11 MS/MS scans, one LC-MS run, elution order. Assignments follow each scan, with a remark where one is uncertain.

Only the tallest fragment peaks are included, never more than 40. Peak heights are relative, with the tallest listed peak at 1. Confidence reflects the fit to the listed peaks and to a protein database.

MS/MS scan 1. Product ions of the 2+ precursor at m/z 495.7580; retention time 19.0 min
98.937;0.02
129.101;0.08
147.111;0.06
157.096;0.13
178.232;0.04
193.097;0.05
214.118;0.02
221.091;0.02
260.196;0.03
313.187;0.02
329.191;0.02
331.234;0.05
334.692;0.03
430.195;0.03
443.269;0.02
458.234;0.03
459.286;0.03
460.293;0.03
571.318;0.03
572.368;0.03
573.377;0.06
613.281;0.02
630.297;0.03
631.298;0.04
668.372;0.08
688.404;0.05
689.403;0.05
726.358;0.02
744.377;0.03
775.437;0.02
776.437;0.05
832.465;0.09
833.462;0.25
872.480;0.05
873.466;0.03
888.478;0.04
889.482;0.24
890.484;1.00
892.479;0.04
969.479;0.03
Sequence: GYTPLEGPR isolated at M+1
Confidence in the match: 85%
Ions assigned: y3 at 329.191, y4 at 458.234, y5 at 571.318, y6 at 668.372, y6^2 at 334.692, b2 at 221.091, a2 at 193.097

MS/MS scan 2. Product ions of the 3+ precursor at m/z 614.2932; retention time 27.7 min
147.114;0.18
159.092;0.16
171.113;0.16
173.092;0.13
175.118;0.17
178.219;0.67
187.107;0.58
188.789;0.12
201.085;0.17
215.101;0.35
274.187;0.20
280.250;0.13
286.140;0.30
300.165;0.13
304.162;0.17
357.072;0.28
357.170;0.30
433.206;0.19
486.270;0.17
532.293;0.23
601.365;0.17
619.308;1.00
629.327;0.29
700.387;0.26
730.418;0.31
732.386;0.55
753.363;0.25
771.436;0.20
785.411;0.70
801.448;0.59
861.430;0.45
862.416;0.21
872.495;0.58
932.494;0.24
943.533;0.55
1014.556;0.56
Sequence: VAAETYDGTAELSVEER isolated at M+1
Confidence in the match: 90%
Ions assigned: y1 at 175.118, y2 at 304.162, y3 at 433.206, y5 at 619.308, y6 at 732.386, y7 at 861.430, b2 at 171.113

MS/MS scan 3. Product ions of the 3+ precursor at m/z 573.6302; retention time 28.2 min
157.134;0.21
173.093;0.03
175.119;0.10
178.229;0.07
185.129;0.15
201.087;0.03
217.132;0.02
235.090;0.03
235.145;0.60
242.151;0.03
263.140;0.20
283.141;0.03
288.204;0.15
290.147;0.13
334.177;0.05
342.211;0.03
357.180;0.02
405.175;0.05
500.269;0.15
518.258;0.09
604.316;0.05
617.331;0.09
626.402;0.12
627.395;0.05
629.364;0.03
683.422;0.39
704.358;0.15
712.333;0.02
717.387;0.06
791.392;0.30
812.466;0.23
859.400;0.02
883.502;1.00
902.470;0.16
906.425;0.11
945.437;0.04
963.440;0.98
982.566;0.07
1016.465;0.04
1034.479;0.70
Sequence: N[Deamidated]EGRNYVAEGPQILR isolated at M+2
Confidence in the match: 60%
Not ruled out: NEGRN[Deamidated]YVAEGPQILR isolated at M+2 (30%)
Ions assigned, assuming the first: y1 at 175.119, y2 at 288.204, y5 at 626.402, y6 at 683.422, y6^2 at 342.211, y7 at 812.466, y8 at 883.502, y9 at 982.566, GPQ internal at 283.141, YVA internal at 334.177, VAEG internal at 357.180

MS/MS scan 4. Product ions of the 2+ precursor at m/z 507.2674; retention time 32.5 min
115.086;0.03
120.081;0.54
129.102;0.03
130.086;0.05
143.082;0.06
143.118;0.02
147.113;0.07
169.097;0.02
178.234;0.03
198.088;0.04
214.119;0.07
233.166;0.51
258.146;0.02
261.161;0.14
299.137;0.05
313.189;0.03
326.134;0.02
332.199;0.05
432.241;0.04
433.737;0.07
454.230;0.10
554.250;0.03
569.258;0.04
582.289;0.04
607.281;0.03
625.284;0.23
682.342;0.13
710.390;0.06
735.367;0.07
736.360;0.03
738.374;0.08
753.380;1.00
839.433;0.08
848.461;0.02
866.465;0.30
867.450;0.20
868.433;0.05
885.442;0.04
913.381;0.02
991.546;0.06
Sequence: FLAVDAVEK with a sodium ion in place of a proton (+21.982 Da); the site is not settled
Confidence in the match: 90%
Ions assigned: y1 at 147.113, y6 at 682.342, y7 at 753.380, y8 at 866.465, y8^2 at 433.737, b2 at 261.161, b3 at 332.199, y1-18 at 129.102, y1-17 at 130.086, y2-18 at 258.146, y7-18 at 735.367, y7-17 at 736.360, y8-18 at 848.461, a2 at 233.166, Imm-F at 120.081

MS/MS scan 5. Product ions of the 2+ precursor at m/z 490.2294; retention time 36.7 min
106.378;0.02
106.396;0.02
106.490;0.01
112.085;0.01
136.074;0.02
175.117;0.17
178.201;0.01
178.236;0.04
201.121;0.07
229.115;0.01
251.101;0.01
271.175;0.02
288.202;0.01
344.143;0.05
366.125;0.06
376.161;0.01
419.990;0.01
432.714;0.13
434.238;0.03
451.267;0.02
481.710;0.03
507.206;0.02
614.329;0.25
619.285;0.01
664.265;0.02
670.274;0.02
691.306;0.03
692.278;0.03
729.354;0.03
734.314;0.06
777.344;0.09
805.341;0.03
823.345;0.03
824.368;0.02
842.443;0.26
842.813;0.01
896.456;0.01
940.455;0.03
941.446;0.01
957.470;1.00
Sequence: DLDYYLR with a sodium ion in place of a proton (+21.982 Da); the site is not settled
Confidence in the match: 90%
Ions assigned: y1 at 175.117, y2 at 288.202, y3 at 451.267, y4 at 614.329, y5 at 729.354, y6 at 842.443, b2 at 251.101, b3 at 366.125, b6 at 805.341, y2-17 at 271.175, y3-17 at 434.238, a6 at 777.344, p-17^2 at 481.710, Imm-R-17 at 112.085, Imm-Y at 136.074

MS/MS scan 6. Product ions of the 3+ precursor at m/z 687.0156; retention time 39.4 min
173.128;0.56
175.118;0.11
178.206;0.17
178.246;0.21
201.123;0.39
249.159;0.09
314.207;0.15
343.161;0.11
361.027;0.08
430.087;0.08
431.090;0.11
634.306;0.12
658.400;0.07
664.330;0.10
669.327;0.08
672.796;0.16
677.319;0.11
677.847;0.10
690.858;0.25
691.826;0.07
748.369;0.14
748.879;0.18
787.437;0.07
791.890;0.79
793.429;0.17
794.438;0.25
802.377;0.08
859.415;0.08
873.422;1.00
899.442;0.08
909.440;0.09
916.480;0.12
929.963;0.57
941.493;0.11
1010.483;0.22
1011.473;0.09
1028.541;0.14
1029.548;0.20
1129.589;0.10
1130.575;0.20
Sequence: SLLYSDITR[Methyl]PGGNMYTTR
Confidence in the match: 25%
Ions assigned: y1 at 175.118, y11^2 at 634.306, y12^2 at 690.858, y13^2 at 748.369, y14^2 at 791.890, y15^2 at 873.422, y16^2 at 929.963, b2 at 201.123, b3 at 314.207, a2 at 173.128

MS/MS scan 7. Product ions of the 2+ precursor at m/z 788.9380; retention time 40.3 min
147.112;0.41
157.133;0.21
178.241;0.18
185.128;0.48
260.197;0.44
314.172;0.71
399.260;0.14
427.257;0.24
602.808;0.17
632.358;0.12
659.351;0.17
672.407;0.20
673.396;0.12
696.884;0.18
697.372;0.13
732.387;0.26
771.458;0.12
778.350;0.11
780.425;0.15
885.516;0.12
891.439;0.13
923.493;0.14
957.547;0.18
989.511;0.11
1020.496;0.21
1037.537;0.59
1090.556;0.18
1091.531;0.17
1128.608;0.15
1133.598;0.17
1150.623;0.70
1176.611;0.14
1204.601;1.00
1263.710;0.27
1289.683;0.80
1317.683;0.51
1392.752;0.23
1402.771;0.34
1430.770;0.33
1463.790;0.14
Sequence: not identified

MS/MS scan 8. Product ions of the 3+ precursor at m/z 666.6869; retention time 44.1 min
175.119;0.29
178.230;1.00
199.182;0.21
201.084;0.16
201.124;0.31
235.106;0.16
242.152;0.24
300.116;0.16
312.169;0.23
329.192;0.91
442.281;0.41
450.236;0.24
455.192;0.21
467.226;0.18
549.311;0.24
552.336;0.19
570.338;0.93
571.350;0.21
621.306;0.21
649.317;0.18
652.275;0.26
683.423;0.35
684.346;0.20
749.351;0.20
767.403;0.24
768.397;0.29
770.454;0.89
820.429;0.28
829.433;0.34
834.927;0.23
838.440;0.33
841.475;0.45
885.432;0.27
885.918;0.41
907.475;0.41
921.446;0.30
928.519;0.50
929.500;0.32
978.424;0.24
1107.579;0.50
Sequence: EPLQVAEATESASLQLPGR isolated at M+2
Confidence in the match: 99%
Ions assigned: y1 at 175.119, y3 at 329.192, y4 at 442.281, y5 at 570.338, y6 at 683.423, y7 at 770.454, y8 at 841.475, y9 at 928.519, b7 at 767.403, b8 at 838.440, y3-17 at 312.169, b4-18 at 450.236, b5-18 at 549.311, b8-18 at 820.429, SL internal at 201.124, LQ internal at 242.152

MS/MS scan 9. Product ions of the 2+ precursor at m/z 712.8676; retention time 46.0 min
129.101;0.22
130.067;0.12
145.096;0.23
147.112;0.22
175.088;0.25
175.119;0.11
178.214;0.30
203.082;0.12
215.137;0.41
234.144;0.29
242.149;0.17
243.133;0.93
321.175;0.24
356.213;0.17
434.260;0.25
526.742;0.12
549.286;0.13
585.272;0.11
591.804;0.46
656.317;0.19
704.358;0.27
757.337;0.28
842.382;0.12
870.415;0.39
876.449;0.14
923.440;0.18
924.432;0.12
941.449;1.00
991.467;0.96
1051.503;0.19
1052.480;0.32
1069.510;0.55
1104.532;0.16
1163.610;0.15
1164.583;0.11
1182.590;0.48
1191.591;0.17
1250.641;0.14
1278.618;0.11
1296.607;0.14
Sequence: LEIQAIADDISSK, carrying a sodium ion in place of a proton (+21.982 Da) at an undetermined site
Confidence in the match: 90%
Ions assigned: y1 at 147.112, y2 at 234.144, y3 at 321.175, y4 at 434.260, y5 at 549.286, y7 at 757.337, y8 at 870.415, y9 at 941.449, y10 at 1069.510, y11 at 1182.590, y11^2 at 591.804, y12^2 at 656.317, b2 at 243.133, b3 at 356.213, b8 at 876.449, b9 at 991.467, b11 at 1191.591, b12 at 1278.618, y1-18 at 129.101, y9-18 at 923.440, y9-17 at 924.432, y10-18 at 1051.503, y10-17 at 1052.480, y10-17^2 at 526.742, y11-18 at 1164.583, a2 at 215.137, p-17^2 at 704.358, IQ internal at 242.149

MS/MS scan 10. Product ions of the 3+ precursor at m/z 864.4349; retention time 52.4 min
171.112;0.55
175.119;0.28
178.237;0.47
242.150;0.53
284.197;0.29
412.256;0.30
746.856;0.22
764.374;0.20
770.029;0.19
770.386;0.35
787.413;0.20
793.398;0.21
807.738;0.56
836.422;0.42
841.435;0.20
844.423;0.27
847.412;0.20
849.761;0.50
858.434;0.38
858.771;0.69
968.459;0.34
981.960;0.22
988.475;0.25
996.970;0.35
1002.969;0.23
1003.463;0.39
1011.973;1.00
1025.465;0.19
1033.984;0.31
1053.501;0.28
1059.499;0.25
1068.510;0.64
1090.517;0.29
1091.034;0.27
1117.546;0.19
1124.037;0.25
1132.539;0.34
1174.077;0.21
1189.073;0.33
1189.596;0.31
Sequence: AVLQITGNTPSNLSIQENAWGLAR + a calcium ion in place of two protons (+37.947 Da) (site open)
Confidence in the match: 40%
Ions assigned: y1 at 175.119, y7 at 787.413, y15^2 at 847.412, y19^2 at 1033.984, y20^2 at 1090.517, y22^3 at 807.738, b2 at 171.112, b3 at 284.197, b4 at 412.256, y7-17 at 770.386, y13-17^2 at 746.856, y19-17^2 at 1025.465, p-18^3 at 858.434, p-17^3 at 858.771, GLA internal at 242.150

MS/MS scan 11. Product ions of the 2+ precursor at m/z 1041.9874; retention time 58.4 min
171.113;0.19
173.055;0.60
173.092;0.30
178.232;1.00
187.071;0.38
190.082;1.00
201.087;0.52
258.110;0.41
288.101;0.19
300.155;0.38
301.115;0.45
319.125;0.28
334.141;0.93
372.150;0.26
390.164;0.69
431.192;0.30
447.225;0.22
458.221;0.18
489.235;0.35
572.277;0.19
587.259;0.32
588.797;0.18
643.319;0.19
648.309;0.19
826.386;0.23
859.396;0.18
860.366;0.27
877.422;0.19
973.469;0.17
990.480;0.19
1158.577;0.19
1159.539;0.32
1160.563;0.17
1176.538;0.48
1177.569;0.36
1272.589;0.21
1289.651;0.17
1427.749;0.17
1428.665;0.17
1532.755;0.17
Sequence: GEFLSNTQLDALSSMVAEGN
Confidence in the match: 99%
Ions assigned: y2 at 190.082, y3 at 319.125, y4 at 390.164, y5 at 489.235, b2 at 187.071, b3 at 334.141, b4 at 447.225, b6 at 648.309, b8 at 877.422, b9 at 990.480, b11 at 1176.538, b12 at 1289.651, y2-17 at 173.055, y3-18 at 301.115, y4-18 at 372.150, b8-18 at 859.396, b8-17 at 860.366, b9-17 at 973.469, b11-17 at 1159.539, b12-17 at 1272.589, VA internal at 171.113, AE-28 internal at 173.092, AE internal at 201.087, AEG internal at 258.110, LDA internal at 300.155, SNTQ internal at 431.192

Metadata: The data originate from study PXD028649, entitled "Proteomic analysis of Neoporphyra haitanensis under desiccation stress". The analysed material came from Pyropia haitanensis. Freeze-dried thalli lysed in SDT buffer, acetone-precipitated, trypsin-digested, desalted; peptides fractionated and analysed by nano-LC (Easy-nLC 1200, PepMap C18) MS/MS on an Orbitrap Fusion Lumos; label-free quantification. Recorded for this sample: material: thalli; treatment: desiccation to 5% relative water content. Digested with trypsin. Note that the data were acquired on Orbitrap Fusion Lumos with HCD fragmentation.